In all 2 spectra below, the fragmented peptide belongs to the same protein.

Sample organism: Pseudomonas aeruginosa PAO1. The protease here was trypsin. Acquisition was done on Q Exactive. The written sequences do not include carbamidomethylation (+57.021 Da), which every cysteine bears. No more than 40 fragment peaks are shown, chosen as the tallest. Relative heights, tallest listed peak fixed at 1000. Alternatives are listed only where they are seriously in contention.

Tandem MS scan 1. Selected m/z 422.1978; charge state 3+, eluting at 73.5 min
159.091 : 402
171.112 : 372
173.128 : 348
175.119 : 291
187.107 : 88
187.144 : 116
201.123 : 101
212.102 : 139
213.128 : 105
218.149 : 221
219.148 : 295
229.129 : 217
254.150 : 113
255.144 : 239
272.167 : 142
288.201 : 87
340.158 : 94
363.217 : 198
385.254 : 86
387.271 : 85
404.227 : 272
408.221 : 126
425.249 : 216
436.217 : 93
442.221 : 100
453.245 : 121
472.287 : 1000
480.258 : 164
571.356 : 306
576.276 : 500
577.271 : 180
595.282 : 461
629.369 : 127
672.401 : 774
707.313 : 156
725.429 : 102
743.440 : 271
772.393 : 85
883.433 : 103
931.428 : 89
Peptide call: SNDEEFASPLR
Posterior probability: 98%
What each peak is:
* 175.119 = y1
* 272.167 = y5^2+
* 288.201 = y2
* 385.254 = y3
* 472.287 = y4

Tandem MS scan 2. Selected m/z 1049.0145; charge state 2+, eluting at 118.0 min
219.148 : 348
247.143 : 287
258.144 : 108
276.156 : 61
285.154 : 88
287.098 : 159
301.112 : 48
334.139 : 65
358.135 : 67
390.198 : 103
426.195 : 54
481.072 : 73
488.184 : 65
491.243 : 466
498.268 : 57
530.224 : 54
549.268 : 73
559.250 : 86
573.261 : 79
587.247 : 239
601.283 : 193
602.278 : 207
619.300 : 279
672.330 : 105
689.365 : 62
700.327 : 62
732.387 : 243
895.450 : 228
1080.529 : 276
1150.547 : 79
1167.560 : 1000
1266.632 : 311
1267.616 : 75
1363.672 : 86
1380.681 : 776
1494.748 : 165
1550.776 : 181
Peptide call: VFADNGINVSGQYLQTNEK
Posterior probability: 99%
What each peak is:
* 219.148 = a2
* 247.143 = b2
* 258.144 = y2-H2O
* 276.156 = y2
* 285.154 = int NGI
* 287.098 = int DNG
* 301.112 = int ADN
* 334.139 = int FAD
* 358.135 = int ADNG
* 390.198 = y3
* 491.243 = y4
* 530.224 = b5-NH3
* 587.247 = b6-NH3
* 602.278 = y5-NH3
* 619.300 = y5
* 700.327 = b7-NH3
* 732.387 = y6
* 895.450 = y7
* 1080.529 = y9
* 1167.560 = y10
* 1266.632 = y11
* 1380.681 = y12
* 1550.776 = y14

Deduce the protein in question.
D-3-phosphoglycerate dehydrogenase (serA, Q9I6H5).

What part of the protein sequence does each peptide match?
SNDEEFASPLR (272-282), VFADNGINVSGQYLQTNEK (358-376).

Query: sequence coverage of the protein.
30 of 409 amino acid residues (7%).